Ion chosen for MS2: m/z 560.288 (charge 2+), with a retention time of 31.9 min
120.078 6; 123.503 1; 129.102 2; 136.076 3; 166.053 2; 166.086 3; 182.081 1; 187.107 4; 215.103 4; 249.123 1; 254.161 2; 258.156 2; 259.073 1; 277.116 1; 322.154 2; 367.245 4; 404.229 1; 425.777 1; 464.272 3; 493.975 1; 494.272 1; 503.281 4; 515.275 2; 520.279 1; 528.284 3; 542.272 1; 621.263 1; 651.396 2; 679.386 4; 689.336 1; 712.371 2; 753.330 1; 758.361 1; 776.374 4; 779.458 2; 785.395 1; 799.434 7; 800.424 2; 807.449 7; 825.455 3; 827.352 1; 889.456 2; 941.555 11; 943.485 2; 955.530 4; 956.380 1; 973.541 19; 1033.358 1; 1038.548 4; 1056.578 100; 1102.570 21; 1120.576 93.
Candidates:
1. RPLPSQQM[+15.9949]F [good]
Intensity explained: 10%
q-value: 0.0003
Source protein: Protein disulfide-isomerase TMX3 (TMX3, Q96JJ7)
Location: 135-143
Taxon: Homo sapiens
Precursor neutral mass: 1118.561 Da
Matched peaks:
imm F: 120.08
y1: 166.09
y2-CH4SO: 249.12
b2: 254.16
b3: 367.25
b7(2+): 404.23
precursor-CH4SO(2+): 528.28
a6: 651.40
b6: 679.39
y6: 753.33
a7: 779.46
b7: 807.45

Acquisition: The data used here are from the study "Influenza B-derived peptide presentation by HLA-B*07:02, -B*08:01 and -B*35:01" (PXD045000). Biological source: Homo sapiens. Sample conditions: strain: C1R.B*35:01; material: B-lymphoblastoid cells; genotype: transfected with HLA-B*35:01; treatment: uninfected; extract: HLA class I peptides immunopurified with W6/32 antibody; fraction: pool 8. The workflow contained no protease digestion step. Spectra from Q Exactive.